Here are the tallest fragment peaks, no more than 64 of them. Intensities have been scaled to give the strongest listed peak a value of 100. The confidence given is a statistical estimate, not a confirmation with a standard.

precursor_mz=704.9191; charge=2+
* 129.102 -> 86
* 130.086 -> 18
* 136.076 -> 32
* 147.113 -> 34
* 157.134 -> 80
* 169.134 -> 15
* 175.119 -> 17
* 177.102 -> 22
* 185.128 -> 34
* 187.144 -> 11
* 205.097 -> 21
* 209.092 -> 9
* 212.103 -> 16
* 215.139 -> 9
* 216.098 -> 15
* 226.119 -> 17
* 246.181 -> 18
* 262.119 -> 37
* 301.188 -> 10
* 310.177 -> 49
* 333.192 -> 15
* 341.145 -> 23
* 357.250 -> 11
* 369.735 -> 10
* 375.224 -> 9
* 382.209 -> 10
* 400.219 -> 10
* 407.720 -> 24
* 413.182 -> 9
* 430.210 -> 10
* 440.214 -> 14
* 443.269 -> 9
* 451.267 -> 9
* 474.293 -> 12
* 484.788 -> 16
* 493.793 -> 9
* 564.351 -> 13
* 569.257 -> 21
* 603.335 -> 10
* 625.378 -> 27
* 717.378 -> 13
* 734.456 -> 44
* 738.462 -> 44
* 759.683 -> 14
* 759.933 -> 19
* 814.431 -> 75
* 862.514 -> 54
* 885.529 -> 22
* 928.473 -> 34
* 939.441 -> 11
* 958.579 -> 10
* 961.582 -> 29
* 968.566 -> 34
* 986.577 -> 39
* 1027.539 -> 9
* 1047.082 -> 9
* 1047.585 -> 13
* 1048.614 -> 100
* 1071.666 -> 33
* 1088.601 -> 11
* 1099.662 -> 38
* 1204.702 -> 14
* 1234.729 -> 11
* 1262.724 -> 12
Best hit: RNAVLAIFTIYK 0.99
Elemental formula: C67H109N17O16
Calculated monoisotopic mass: 1407.8238 Da
Mass error: -0.1 ppm
Share of listed intensity explained: 32%
Bond coverage: 6 of 11
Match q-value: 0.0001
Protein: Coatomer subunit beta (betaCOP, P45437)
Protein's organism: Drosophila melanogaster
Measured neutral mass: 1407.824 Da
Marked peaks: 129.102 y1-H2O; 130.086 y1-NH3; 136.076 imm(Y); 147.113 y1; 310.177 y2; 369.735 b7++; 443.269 b8++; 493.793 b9++; 625.378 b6; 738.462 b7; 885.529 b8; 958.579 a9; 986.577 b9; 1071.666 a10; 1099.662 b10; 1234.729 y11-H2O; 1262.724 b11
Further peaks fit a co-eluting peptide: ALTGGIAMLFKKNKVTQLTGFGTIVNPNEVEVK, 5+, precursor 704.39. Ions: 185.128 b2; 246.181 y2; 375.224 y3; 400.219 b5; 474.293 y4; 603.335 y5; 717.378 y6; 814.431 y7; 928.473 y8; 1027.539 y9

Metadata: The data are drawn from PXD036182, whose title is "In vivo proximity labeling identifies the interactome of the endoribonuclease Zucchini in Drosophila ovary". The sample derives from Drosophila melanogaster. Experimental condition: material: ovary; genotype: transgenic Zucchini-TurboID; treatment: bait: Zucchini-TurboID; extract: streptavidin-enriched biotinylated peptides. Digestion: trypsin. These are HCD spectra acquired on Orbitrap Eclipse.